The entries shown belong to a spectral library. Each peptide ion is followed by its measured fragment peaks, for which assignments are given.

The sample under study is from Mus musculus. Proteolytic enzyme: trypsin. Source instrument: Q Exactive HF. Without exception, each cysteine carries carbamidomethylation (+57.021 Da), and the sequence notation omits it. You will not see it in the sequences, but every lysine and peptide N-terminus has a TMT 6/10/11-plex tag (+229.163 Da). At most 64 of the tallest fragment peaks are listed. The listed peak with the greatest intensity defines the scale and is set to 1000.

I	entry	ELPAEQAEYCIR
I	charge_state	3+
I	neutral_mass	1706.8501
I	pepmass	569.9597
m/e	Rel. Int.	label
101.072	172	imm. Q
102.052	17
102.056	324	imm. E
110.072	18
112.087	20	imm. R-NH3
116.071	16
133.043	96	imm. C(cam)
136.076	217	imm. Y
141.102	20	internal PA-CO
154.097	17
155.082	52
156.113	16
158.093	93	y1-NH3
169.097	51	internal PA
172.108	17	internal QA-CO
173.092	50	internal AE-CO
175.119	284	y1
181.097	60
183.076	20	internal AE-H2O
200.104	17	internal QA
201.087	68	internal AE
213.939	44
213.952	20
230.171	347	tag ion
240.098	83
246.128	114	internal CI-CO
247.108	37
265.119	17
271.177	67	y2-NH3
274.123	44	internal CI
285.179	66
288.203	76	y2
298.139	38	internal PAE
311.135	17
324.102	88	internal YC
331.219	89	a1
359.213	544	b1
376.276	44
387.264	59
431.206	44	y3-NH3
433.173	17
435.134	42	internal EYC-H2O
444.303	189	a2
448.235	127	y3
453.144	21	internal EYC
471.294	47
472.298	1000	b2
508.314	18
508.814	50
572.837	19
594.271	23	y4-NH3
611.298	299	y4
612.393	185	a4
637.858	19
640.388	550	b4
722.329	55	y5-H2O
740.341	216	y5
741.435	84	a5
769.431	199	b5
811.379	254	y6
921.425	17	y7-H2O
922.411	76	y7-NH3
939.438	36	y7
1033.454	27
Posterior probability: 99%

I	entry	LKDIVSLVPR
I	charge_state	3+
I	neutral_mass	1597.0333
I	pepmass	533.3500
m/e	Rel. Int.	label
110.072	955
112.088	65	imm. R-NH3
115.087	81
120.081	77
140.082	102
158.093	85	y1-NH3
175.119	199	y1
176.160	71
188.160	89
195.088	63
201.124	66
229.119	54
230.171	1000	tag ion
248.181	55
255.146	296	y2-NH3
272.172	197	y2
285.682	327
302.585	68
315.260	65	a1
343.255	120	b1
372.282	50
376.276	401
388.255	80
407.773	93
408.274	766	b3++
416.250	284
433.298	922
447.313	62
464.816	224	b4++
514.350	189	b5++
529.334	141
543.869	83
548.862	245	b6-H2O++
556.367	121
557.866	385	b6++
570.357	273
586.355	211
600.412	70
614.410	76	b7++
618.381	87
628.401	54	y9++
644.382	110
655.438	134
657.413	68
658.415	90
661.422	62
670.427	130	y6
699.444	73
700.441	113
720.464	108
720.962	209
726.473	101
757.470	68
783.512	211	y7
814.467	668
815.471	883
870.555	53
898.538	69	y8
899.554	52
927.552	70
928.548	120
1281.788	74
1283.793	113
1287.808	59
Posterior probability: 90%

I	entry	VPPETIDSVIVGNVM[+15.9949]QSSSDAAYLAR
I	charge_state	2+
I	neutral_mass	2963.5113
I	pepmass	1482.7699
m/e	Rel. Int.	label
136.076	28	imm. Y
173.150	34
175.119	116	y1
176.160	51
186.153	22
188.160	49
195.113	51
199.108	23
227.103	56
229.166	29
229.186	26
230.170	1000	tag ion
246.156	29	y2
284.124	26
296.161	27
300.167	26
301.244	539	a1
306.145	27	internal AAY
310.140	43	internal PET-H2O
324.155	111	internal PPE
328.151	68	internal PET
329.239	435	b1
342.214	26	y3-NH3
359.240	23	y3
381.177	30
382.302	29
397.209	37
407.193	56
425.203	104	internal PPET
426.292	41	b2
466.267	26
494.260	27
510.293	49
520.278	44
522.305	35	y4
538.287	46	internal PPETI
556.262	53	internal PETID
593.342	27	y5
635.305	25
652.388	32	b4
653.315	194	internal PPETID
664.379	369	y6
722.336	56
740.347	47
753.437	22	b5
779.407	31	y7
793.409	26
811.421	70
821.404	62
839.417	67
866.435	34	y8
952.502	55
953.476	47	y9
981.546	40	b7
1040.500	40	y10
1068.579	29	b8
1151.533	32	y11-NH3
1168.544	24
1251.599	48	y12-CH4SO
1350.664	27	y13-CH4SO
1521.732	83	y15-CH4SO
1620.802	52	y16-CH4SO
1733.891	33	y17-CH4SO
1919.998	31
Posterior probability: 99%